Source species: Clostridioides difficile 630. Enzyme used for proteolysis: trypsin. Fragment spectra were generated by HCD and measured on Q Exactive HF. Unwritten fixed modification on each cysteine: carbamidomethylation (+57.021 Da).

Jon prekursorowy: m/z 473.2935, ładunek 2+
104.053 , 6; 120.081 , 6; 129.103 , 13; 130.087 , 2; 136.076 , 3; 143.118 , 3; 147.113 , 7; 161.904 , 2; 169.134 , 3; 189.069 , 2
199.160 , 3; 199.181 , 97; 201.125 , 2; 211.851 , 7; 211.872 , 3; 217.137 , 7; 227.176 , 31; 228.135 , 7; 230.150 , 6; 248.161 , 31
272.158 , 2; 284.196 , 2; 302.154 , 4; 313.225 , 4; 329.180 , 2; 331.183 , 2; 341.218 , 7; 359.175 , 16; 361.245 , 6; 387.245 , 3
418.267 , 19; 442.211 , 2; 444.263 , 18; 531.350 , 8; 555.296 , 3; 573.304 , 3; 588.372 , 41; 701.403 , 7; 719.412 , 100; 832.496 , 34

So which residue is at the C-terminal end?
K (lysine).

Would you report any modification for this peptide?
Modifications to report: none.

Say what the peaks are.
719.412 is y7 | 199.181 is a2 | 588.372 is y6 | 832.496 is y8 | 227.176 is b2 | 248.161 is y2 | 418.267 is y4 | 359.175 is int. MGLG | 129.103 is y1-H2O | 531.350 is y5 | 341.218 is int. GLGI | 701.403 is y7-H2O | 147.113 is y1 | 228.135 is int. GLG | 230.150 is y2-H2O | 104.053 is M immonium | 361.245 is y3 | 302.154 is int. LMG | 284.196 is int. LGI | 130.087 is y1-NH3 | 201.125 is y4-NH3^2+ | 189.069 is int. MG

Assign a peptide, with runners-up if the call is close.
ILMGLGITK, probability 99%

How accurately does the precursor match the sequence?
The expected m/z is 473.2937, making the error -0.5 ppm.

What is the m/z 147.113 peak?
For m/z 147.113, the assignment is y1: the last residue (K), charge 1+.

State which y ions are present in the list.
y1, y2, y3, y4, y5, y6, y7 and y8.

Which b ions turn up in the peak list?
b2.